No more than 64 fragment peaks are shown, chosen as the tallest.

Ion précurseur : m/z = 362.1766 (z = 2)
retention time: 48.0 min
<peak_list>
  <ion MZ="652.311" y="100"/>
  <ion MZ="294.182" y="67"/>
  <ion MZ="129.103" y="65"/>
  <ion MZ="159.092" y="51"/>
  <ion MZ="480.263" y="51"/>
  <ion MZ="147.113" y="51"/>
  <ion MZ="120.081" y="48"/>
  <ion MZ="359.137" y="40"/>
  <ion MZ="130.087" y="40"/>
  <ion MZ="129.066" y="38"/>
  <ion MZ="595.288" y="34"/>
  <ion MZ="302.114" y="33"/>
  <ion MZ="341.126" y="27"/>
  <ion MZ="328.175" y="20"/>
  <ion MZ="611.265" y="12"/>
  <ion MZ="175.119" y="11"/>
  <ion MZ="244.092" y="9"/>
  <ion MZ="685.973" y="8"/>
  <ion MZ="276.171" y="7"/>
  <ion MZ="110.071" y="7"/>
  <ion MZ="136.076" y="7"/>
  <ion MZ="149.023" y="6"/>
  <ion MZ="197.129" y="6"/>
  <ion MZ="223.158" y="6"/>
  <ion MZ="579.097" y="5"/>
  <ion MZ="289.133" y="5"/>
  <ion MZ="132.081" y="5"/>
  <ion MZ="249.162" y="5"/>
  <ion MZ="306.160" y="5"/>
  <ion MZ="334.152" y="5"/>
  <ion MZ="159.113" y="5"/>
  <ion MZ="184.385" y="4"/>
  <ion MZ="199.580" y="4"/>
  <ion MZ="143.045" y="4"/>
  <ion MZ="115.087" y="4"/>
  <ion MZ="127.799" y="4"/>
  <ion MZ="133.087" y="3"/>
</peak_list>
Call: AGDWFK (99%)
PTMs: none; Monoisotopic mass: 722.3388 Da; Error: -0.2 ppm; Explained intensity: 79%; From protein: Wings apart-like protein homolog (WAPL, Q7Z5K2); Position in protein: 807-812; Protein's organism: Homo sapiens
Assignments: y5 at 652.311; y2 at 294.182; y1-H2O at 129.103; Imm-W at 159.092; y3 at 480.263; y1 at 147.113; Imm-F at 120.081; internal GDW at 359.137; y1-NH3 at 130.087; b2 at 129.066; y4 at 595.288; internal DW at 302.114; b3 at 244.092; y2-H2O at 276.171

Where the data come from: The biological source of the sample is Homo sapiens. Cleavage enzyme: trypsin. Frag. method: HCD.